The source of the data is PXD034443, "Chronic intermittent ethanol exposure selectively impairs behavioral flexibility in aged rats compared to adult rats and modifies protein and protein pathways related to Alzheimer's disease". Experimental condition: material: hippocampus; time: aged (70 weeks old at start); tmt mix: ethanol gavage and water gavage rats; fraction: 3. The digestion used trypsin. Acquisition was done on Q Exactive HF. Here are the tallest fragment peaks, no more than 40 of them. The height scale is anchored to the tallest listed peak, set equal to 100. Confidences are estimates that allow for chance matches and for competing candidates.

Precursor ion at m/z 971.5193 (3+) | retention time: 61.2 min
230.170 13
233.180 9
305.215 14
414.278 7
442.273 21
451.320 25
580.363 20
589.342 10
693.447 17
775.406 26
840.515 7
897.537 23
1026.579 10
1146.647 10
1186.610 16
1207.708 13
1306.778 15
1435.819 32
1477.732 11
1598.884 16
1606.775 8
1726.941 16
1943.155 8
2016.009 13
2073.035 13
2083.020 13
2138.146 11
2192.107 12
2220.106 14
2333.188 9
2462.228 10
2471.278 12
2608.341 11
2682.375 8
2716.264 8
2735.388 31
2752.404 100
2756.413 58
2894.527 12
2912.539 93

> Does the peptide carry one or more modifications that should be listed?
Yes, the peptide is modified: a TMTpro tag on the N-terminus, a TMTpro tag on K5, carbamidomethylation on C10 and a TMTpro tag on K16.

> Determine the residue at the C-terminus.
It is lysine (K).

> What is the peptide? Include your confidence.
[TMTpro]-HFADK[TMTpro]VEYQC[Carbamidomethyl]EGFLEK[TMTpro] [0.99]

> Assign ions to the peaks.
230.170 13 none
233.180 9 none
305.215 14 tag ion
414.278 7 a1
442.273 21 b1
451.320 25 y1
580.363 20 y2
589.342 10 b2
693.447 17 y3
775.406 26 b4
840.515 7 y4
897.537 23 y5
1026.579 10 y6
1146.647 10 none
1186.610 16 y7
1207.708 13 b5
1306.778 15 b6
1435.819 32 b7
1477.732 11 y9
1598.884 16 b8
1606.775 8 y10
1726.941 16 b9
1943.155 8 none
2016.009 13 b11
2073.035 13 b12
2083.020 13 none
2138.146 11 y12
2192.107 12 a13
2220.106 14 b13
2333.188 9 b14
2462.228 10 b15
2471.278 12 y15
2608.341 11 none
2682.375 8 none
2716.264 8 none
2735.388 31 none
2752.404 100 none
2756.413 58 none
2894.527 12 none
2912.539 93 precursor

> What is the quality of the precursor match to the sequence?
Taking 971.5193 as the calculated m/z, the error equals 0.0 ppm.

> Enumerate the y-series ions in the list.
y1, y2, y3, y4, y5, y6, y7, y9, y10, y12 and y15.

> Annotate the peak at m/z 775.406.
Assignment for m/z 775.406: b4, i.e. the first 4 residues (HFAD), charge 1+.

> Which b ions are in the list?
b1, b2, b4, b5, b6, b7, b8, b9, b11, b12, b13, b14 and b15.